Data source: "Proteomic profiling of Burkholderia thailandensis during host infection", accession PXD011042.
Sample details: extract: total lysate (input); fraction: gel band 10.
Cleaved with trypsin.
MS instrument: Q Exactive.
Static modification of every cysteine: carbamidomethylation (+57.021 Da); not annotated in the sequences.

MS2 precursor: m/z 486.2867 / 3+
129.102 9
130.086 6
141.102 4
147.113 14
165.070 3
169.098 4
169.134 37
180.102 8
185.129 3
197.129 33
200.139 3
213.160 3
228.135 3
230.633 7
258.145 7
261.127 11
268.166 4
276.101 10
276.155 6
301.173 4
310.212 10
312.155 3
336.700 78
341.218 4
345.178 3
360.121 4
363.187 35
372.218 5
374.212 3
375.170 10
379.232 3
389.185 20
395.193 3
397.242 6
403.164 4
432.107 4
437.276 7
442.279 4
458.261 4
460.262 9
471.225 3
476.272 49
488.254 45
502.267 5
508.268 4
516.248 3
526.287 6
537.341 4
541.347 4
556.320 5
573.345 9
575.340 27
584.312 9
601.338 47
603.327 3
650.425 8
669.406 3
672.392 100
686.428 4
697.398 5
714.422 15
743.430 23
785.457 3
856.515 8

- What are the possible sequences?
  {"LM(ox)QVLLAPVISEK": "99%"}

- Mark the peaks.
  147.113 -> y1; 276.155 -> y2; 363.187 -> y3; 476.272 -> y4; 575.340 -> y5; 672.392 -> y6; 336.700 -> y6^2+; 743.430 -> y7; 372.218 -> y7^2+; 856.515 -> y8; 261.127 -> b2; 389.185 -> b3; 488.254 -> b4; 601.338 -> b5; 714.422 -> b6; 785.457 -> b7; 129.102 -> y1-H2O; 130.086 -> y1-NH3; 258.145 -> y2-H2O; 345.178 -> y3-H2O; 458.261 -> y4-H2O; 197.129 -> b2-CH4SO; 471.225 -> b4-NH3; 537.341 -> b5-CH4SO; 584.312 -> b5-NH3; 650.425 -> b6-CH4SO; 697.398 -> b6-NH3; 460.262 -> a4; 573.345 -> a5; 686.428 -> a6; 141.102 -> int AP-CO; 169.098 -> int AP; 185.129 -> int LA; 200.139 -> int QV-CO; 213.160 -> int VL; 228.135 -> int QV; 268.166 -> int APV; 276.101 -> int M(ox)Q; 310.212 -> int PVI; 341.218 -> int QVL; 375.170 -> int M(ox)QV; 397.242 -> int PVIS; 526.287 -> int PVISE

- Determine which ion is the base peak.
  The signal at m/z 672.392 is annotated y6: the last 6 residues (PVISEK), charge 1+.

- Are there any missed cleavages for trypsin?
  None were missed.